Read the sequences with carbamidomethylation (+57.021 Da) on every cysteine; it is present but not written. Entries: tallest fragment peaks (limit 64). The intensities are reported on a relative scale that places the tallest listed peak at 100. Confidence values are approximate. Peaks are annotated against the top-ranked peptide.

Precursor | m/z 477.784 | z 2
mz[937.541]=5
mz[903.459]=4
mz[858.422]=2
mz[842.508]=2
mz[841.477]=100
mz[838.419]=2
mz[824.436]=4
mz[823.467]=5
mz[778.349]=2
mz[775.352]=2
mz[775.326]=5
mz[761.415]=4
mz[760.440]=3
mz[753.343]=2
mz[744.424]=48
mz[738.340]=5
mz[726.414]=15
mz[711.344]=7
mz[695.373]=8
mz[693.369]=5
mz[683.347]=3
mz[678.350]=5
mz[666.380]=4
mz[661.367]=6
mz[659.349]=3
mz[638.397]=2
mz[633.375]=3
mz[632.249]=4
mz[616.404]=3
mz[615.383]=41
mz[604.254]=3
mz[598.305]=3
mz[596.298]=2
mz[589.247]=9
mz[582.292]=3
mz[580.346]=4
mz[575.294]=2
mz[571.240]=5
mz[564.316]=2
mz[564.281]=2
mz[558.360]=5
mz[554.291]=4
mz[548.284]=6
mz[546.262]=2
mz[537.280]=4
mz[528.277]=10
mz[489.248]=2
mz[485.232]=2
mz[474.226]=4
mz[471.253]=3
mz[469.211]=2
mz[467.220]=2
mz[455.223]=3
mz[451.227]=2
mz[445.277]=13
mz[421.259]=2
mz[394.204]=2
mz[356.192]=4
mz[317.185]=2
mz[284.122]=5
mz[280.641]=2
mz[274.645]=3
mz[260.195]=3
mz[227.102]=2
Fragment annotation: 260.195 y2 +LK, 445.277 y4 +GQ, 558.360 y5 +I, 615.383 y6 +G, 744.424 y7 +E, 841.477 y8 +P, 695.373 b7, 726.414 y7-H2O, 823.467 y8-H2O, 678.350 b7-NH3, 227.102 int PE, 284.122 int PEG, 356.192 int GIGQ, 582.292 int PEGIGQ
Candidates, best first:
1. LPEGIGQLK - 0.99
PTMs: none
Molecular formula: C43H75N11O13
From protein: Protein scribble homolog (Scrib, Q80U72)
Observed mass: 953.553 Da

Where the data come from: Sample organism: Mus musculus. Cell lysis, YBX1 immunoprecipitation, SDS-PAGE, in-gel reduction (DTT), alkylation (iodoacetamide) and trypsin digestion, peptide extraction with acetonitrile/formic acid; LC-MS/MS on Q Exactive HF. Experimental condition: material: bone marrow myeloma cells; treatment: immunoprecipitation with anti-YBX1 antibody; extract: YBX1 immunoprecipitate, in-gel trypsin digest. The sample was digested using trypsin. The peptide ions were fragmented by CID; the mass spectrometer was Q Exactive HF.